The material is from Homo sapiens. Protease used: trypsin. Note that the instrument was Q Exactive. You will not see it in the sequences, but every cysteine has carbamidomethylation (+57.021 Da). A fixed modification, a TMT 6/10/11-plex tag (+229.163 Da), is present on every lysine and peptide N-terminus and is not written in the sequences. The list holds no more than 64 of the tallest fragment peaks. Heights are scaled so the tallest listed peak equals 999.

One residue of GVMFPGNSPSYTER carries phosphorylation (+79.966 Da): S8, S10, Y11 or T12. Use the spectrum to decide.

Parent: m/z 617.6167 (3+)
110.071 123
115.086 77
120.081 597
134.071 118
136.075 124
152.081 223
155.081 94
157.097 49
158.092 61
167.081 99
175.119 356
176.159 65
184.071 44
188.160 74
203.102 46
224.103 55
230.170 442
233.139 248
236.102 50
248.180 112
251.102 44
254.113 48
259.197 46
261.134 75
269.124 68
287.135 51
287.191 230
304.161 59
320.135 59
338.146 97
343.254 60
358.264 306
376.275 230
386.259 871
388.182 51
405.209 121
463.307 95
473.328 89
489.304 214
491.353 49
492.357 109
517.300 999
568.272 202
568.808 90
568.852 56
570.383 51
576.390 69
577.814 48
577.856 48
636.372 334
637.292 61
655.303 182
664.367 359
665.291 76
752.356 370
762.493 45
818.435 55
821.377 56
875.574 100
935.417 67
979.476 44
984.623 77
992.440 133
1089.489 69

The modification sits at S8, so the peptide is GVMFPGNS[Phospho]PSYTER. S8 accounts for y5 at 655.303 and y6 at 752.356, which S10 cannot do. y4 at 568.272, y5 at 655.303 and y6 at 752.356 can be matched with the modification on S8, but not with it on Y11. The ion evidence from y4 at 568.272, y5 at 655.303 and y6 at 752.356 matches a modified S8 and not a modification on T12.

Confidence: 99%
Fragment matches:
- imm F, 120.081
- imm Y, 136.075
- internal PG, 155.081
- y1-NH3, 158.092
- y1, 175.119
- tag ion, 230.170
- internal SY, 251.102
- a1, 259.197
- internal PGN, 269.124
- y2-NH3, 287.135
- b1, 287.191
- y2, 304.161
- a2, 358.264
- b2, 386.259
- y3-NH3, 388.182
- y3, 405.209
- a3, 489.304
- b3, 517.300
- y4, 568.272
- a4, 636.372
- y5-H2O, 637.292
- y5, 655.303
- b4, 664.367
- y6, 752.356
- b6, 818.435
- y7-H3PO4, 821.377
- y8-H3PO4, 935.417
- y9-H3PO4, 992.440
- y10-H3PO4, 1089.489